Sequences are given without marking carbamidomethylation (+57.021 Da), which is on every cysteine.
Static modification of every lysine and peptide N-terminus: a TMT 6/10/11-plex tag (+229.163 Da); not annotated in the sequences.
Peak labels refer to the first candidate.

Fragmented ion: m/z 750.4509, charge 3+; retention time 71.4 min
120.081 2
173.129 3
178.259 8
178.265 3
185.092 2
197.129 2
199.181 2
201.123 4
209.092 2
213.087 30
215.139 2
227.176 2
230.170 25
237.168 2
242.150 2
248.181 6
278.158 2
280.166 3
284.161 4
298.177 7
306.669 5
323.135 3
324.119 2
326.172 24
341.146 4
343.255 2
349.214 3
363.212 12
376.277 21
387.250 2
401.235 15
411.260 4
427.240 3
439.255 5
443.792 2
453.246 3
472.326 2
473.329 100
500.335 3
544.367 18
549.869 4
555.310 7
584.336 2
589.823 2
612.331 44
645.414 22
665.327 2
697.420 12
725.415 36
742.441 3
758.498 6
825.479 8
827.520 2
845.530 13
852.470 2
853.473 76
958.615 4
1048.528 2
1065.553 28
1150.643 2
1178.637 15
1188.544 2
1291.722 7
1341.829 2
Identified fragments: 376.277 y1 +K, 473.329 y2 +P, 237.168 y2++, 544.367 y3 +A, 645.414 y4 +T, 758.498 y5 +L, 845.530 y6 +S, 958.615 y7 +I, 401.235 b2 +GN, 555.310 b4 +PG, 612.331 b5 +G, 725.415 b6 +I, 853.473 b7 +Q, 1065.553 b9 +PD, 1178.637 b10 +L, 1291.722 b11 +L, 827.520 y6-H2O, 1048.528 b9-NH3, 584.336 a5, 697.420 a6, 825.479 a7, 1150.643 a10, 173.129 int. IS-CO, 185.092 int. PD-CO, 197.129 int. LT-H2O, 199.181 int. LL-CO, 201.123 int. IS, 213.087 int. PD, 215.139 int. LT, 227.176 int. LL, 242.150 int. IQ, 326.172 int. PDL, 341.146 int. QPD, 439.255 int. PDLL, 453.246 int. PGGIQ, 230.170 cleaved tag
Best candidate: GNPGGIQPDLLISLTAPK
Reliability: very strong, 99%
Molecular formula: C96[13C]8H175N23[15N]2O29 | Calculated monoisotopic mass: 2248.3197 Da | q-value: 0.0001 | Precursor neutral mass: 2248.331 Da | Residues whose order the peaks leave open: G1-N2, P3-G4, P8-D9

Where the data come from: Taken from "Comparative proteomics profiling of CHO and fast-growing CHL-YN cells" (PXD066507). organism=Cricetulus griseus. For digestion, trypsin was used. Instrument and fragmentation method: Orbitrap Fusion Lumos, HCD.